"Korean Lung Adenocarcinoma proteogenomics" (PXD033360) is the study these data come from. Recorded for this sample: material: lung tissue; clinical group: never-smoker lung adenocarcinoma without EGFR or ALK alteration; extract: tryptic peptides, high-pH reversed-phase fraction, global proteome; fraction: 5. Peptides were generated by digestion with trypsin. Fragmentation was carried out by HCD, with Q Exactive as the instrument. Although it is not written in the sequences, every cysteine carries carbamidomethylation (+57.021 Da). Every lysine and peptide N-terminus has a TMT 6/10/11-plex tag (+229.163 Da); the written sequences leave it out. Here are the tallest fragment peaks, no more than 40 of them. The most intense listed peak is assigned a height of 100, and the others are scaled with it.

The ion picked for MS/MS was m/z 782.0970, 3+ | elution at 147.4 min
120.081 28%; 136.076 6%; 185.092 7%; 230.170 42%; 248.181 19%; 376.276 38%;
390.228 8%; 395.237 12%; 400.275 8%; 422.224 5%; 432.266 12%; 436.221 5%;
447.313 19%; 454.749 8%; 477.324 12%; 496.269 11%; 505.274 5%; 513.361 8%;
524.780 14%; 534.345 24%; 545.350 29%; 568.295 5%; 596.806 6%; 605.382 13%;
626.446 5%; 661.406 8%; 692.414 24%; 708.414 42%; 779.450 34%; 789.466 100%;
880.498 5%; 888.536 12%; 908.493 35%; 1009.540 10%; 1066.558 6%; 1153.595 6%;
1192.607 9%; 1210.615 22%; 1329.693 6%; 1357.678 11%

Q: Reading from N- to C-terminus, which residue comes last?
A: Lysine (K).

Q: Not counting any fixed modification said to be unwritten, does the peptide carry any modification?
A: No reportable modification.

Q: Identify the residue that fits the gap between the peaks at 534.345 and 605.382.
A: The gap equals 71.037 and corresponds to alanine (A), which has a residue mass of 71.037.

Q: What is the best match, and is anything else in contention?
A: TTIYAETGSGFVVPSASAK
Reliability: very high, 99%

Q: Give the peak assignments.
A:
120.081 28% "immonium F"; 136.076 6% "immonium Y"; 185.092 7% "internal-PS"; 230.170 42% "intact tag"; 248.181 19% "?"; 376.276 38% "y1";
390.228 8% "?"; 395.237 12% "y6^2"; 400.275 8% "?"; 422.224 5% "?"; 432.266 12% "b2"; 436.221 5% "?";
447.313 19% "y2"; 454.749 8% "?"; 477.324 12% "?"; 496.269 11% "?"; 505.274 5% "?"; 513.361 8% "?";
524.780 14% "?"; 534.345 24% "y3"; 545.350 29% "b3"; 568.295 5% "?"; 596.806 6% "?"; 605.382 13% "y4";
626.446 5% "?"; 661.406 8% "?"; 692.414 24% "y5"; 708.414 42% "b4"; 779.450 34% "b5"; 789.466 100% "y6";
880.498 5% "a6"; 888.536 12% "y7"; 908.493 35% "b6"; 1009.540 10% "b7"; 1066.558 6% "b8"; 1153.595 6% "b9";
1192.607 9% "b10-H2O"; 1210.615 22% "b10"; 1329.693 6% "a11"; 1357.678 11% "b11"

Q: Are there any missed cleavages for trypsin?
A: The peptide contains none.

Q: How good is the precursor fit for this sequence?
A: The theoretical value, m/z 782.0982, yields a relative error of -1.5 ppm.